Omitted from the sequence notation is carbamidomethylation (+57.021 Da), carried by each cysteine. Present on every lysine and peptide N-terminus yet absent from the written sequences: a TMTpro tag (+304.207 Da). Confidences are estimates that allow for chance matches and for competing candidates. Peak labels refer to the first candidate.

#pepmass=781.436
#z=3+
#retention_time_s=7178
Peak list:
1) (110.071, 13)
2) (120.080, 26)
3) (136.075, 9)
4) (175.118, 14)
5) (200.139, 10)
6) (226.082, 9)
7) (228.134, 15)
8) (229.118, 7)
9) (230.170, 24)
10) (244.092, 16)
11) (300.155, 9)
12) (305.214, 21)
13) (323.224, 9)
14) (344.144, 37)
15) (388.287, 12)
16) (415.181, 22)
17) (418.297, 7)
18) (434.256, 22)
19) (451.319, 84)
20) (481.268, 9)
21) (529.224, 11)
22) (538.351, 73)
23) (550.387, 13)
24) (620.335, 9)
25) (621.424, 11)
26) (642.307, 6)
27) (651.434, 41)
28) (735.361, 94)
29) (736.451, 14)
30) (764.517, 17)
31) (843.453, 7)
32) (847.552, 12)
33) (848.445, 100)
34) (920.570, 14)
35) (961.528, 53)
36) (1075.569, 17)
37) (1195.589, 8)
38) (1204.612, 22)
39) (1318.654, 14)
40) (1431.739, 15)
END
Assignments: 451.319 -> y(1); 538.351 -> y(2); 651.434 -> y(3); 764.517 -> y(4); 434.256 -> b(1); 620.335 -> b(2); 735.361 -> b(3); 848.445 -> b(4); 961.528 -> b(5); 1075.569 -> b(6); 1204.612 -> b(7); 1318.654 -> b(8); 1431.739 -> b(9); 847.552 -> y(5)-64; 200.139 -> LN-28 internal; 226.082 -> NE-18 internal; 228.134 -> LN internal; 229.118 -> DL internal; 244.092 -> NE internal; 305.214 -> cleaved tag
Peptide: EWDLLNENIM[+15.9949]LLSK
Posterior probability: 99%
PTMs: oxidation on M10
Chemical formula: C93[13C]14H174N20[15N]4O31S
Explained intensity: 70%
Bonds covered: 13 of 13
Observed mass: 2341.286 Da
Stretches of unproven order: none

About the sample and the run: Sampled organism(s): Mus musculus. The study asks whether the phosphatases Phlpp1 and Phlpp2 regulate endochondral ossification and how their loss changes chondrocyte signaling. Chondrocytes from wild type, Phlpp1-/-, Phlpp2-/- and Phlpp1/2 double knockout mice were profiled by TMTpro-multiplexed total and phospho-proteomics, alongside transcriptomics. The digesting enzyme was trypsin. Spectrometer: Orbitrap Fusion Lumos.